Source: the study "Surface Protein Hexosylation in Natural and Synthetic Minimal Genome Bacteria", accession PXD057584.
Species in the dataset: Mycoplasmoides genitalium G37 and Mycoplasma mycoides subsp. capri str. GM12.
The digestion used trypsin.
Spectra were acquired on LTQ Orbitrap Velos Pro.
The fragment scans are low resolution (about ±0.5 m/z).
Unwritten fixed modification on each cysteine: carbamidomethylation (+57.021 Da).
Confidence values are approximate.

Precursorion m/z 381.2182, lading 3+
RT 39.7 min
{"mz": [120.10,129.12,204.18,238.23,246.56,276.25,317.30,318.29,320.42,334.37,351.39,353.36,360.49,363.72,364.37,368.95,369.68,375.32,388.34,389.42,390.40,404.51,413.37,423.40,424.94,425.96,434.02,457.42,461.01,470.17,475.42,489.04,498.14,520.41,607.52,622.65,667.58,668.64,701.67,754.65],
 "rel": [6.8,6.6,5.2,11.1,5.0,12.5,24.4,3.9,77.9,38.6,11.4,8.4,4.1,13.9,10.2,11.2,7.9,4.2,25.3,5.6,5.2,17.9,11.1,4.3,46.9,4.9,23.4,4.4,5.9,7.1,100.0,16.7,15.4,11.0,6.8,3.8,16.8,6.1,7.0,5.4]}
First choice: FKFPFSAIGK
Conf.: almost certain, 99%
Alternatives: -
Elemental formula: C58H84N12O12; Protein match: Dihydrolipoyl dehydrogenase (lpdA, A0AAE2EIN0); Location: 505-514; Observed mass: 1140.633 Da; Order not shown by the fragments: F1-K2, G9-K10
Fragment assignments: 129.12 y1-H2O, 204.18 y2, 238.23 y5++, 276.25 b2, 317.30 y3, 334.37 b5++, 351.39 y7-H2O++, 360.49 y7++, 368.95 b6-H2O++, 375.32 parent-H2O+++, 388.34 y4, 389.42 y4 iso1, 404.51 b7-H2O++, 413.37 b7++, 423.40 b3, 424.94 y8-H2O++, 434.02 y8++, 461.01 b8-H2O++, 475.42 y5, 489.04 y9-H2O++, 498.14 y9++ or b9++, 520.41 b4, 667.58 b5, 668.64 b5 iso1